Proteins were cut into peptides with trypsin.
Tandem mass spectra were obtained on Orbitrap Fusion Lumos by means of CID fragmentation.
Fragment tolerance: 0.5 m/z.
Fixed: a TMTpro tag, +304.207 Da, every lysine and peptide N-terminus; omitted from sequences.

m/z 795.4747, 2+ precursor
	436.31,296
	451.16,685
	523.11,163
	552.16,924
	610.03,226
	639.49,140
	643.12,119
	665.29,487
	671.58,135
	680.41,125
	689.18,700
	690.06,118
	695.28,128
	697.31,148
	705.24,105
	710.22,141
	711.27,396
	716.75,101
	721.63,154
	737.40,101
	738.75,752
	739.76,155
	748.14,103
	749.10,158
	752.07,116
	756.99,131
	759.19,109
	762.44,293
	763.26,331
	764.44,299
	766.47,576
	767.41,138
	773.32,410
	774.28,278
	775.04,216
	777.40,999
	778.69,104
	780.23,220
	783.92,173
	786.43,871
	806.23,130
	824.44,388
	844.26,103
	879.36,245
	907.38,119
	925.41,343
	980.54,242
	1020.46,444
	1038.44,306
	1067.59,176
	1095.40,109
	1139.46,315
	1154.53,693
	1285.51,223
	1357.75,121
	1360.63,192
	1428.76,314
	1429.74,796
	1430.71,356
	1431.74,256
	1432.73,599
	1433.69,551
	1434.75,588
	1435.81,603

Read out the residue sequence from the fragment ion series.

Precursor record: m/z 795.4747 | charge 2+ | neutral mass 1588.935 Da.

We read the y series from the C-terminus, starting from water plus a proton (19.018):
y1 451.16: +432.14 = K(+304.21)
y2 552.16: +101.00 = T
y3 665.29: +113.13 = L/I
y4 766.47: +101.18 = T
y5 879.36: +112.89 = L/I
y6 980.54: +101.18 = T
y7 1067.59: +87.05 = S
y8 1154.53: +86.94 = S
What remains between the final y ion and the whole peptide (MH+)? 435.41 = M with the terminal +304.21

We read the b series from the N-terminus, starting from a proton (1.007):
b2 523.11: +522.10 = possibly A + F, or A + M(+15.99), or C + D, or M + S, after taking off the terminal +304.21 (order not shown)
b3 610.03: +86.92 = S
b4 711.27: +101.24 = T
b5 824.44: +113.17 = L/I
b6 925.41: +100.97 = T
b7 1038.44: +113.03 = L/I
b8 1139.46: +101.02 = T
What remains between the final b ion and the whole peptide (MH+, less water)? 432.47 = K(+304.21)

Matched peptide: MSSTLTLTK. Calculated mass: 1588.936 Da. Telling L from I takes more than these masses.

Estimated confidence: 99%
Peak labels: y1 (451.16), y2 (552.16), y3 (665.29), y4 (766.47), y5 (879.36), y6 (980.54), y7 (1067.59), y8 (1154.53), b2 (523.11), b3 (610.03), b4 (711.27), b5 (824.44), b6 (925.41), b7 (1038.44), b8 (1139.46), b5-H2O (806.23), b6-H2O (907.38), b7-H2O (1020.46), precursor-H2O++ (786.43), y4 isotope (767.41)